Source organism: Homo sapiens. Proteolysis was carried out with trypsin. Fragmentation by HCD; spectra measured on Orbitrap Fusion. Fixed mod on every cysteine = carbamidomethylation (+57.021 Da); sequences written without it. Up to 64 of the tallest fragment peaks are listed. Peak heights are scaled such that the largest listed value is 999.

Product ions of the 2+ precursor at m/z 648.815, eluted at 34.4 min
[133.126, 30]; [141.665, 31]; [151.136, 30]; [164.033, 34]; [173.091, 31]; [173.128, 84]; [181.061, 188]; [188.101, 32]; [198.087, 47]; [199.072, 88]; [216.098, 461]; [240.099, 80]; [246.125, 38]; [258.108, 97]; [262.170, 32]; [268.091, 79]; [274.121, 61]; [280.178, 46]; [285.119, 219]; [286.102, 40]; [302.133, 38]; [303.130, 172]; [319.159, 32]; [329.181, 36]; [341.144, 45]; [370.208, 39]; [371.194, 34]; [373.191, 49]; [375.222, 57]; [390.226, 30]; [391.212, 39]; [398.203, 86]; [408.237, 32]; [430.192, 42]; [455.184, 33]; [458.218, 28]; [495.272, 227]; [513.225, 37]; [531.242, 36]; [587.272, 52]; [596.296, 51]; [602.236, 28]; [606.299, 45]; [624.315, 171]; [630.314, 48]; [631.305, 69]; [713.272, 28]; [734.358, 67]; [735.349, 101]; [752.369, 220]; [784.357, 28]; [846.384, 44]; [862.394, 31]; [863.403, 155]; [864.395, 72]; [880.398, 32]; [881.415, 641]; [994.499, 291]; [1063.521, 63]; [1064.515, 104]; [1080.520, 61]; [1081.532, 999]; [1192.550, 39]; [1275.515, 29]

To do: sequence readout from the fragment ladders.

The precursor at m/z 648.815, charge 2+, has a neutral mass of 1295.615 Da.

The y-ion series, read from the C-terminus, with a start of 19.018 (water plus a proton):
y1 151.136: +132.118 = K(+4.03)
y2 280.178: +129.042 = E
y3 408.237: +128.059 = Q
y4 495.272: +87.035 = S
y5 624.315: +129.043 = E
y6 752.369: +128.054 = Q
y7 881.415: +129.046 = E
y8 994.499: +113.084 = L/I
y9 1081.532: +87.033 = S
Last y ion to MH+: 215.09 = tentatively N + T, or Q + S, order unknown

b series read N-terminus first; origin at a proton (1.007):
b2 216.098: +215.091 = tentatively N + T, or Q + S, order unknown
b3 303.130: +87.032 = S

So far the sequence reads <215.091>SLEQESQEK[Label:2H(4)], with masses in place of the unread parts. I and L are not distinguished.

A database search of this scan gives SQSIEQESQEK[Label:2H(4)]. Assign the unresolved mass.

215.091 Da is SQ, whose residues add up to 215.091.
Its calculated mass is 1295.614 Da, and the precursor gives 1295.615.

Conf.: confident
Peak labels: 151.136 = y1; 280.178 = y2; 408.237 = y3; 495.272 = y4; 624.315 = y5; 752.369 = y6; 881.415 = y7; 994.499 = y8; 1081.532 = y9; 216.098 = b2; 303.130 = b3; 133.126 = y1-H2O; 262.170 = y2-H2O; 390.226 = y3-H2O; 391.212 = y3-NH3; 606.299 = y5-H2O; 734.358 = y6-H2O; 735.349 = y6-NH3; 863.403 = y7-H2O; 864.395 = y7-NH3; 1063.521 = y9-H2O; 1064.515 = y9-NH3; 1192.550 = y10-NH3; 596.296 = y10-H2O^2; 198.087 = b2-H2O; 199.072 = b2-NH3; 285.119 = b3-H2O; 286.102 = b3-NH3; 398.203 = b4-H2O; 784.357 = b7-H2O; 188.101 = a2; 240.099 = int(EQ-H2O); 258.108 = int(EQ); 329.181 = int(QSI); 371.194 = int(IEQ)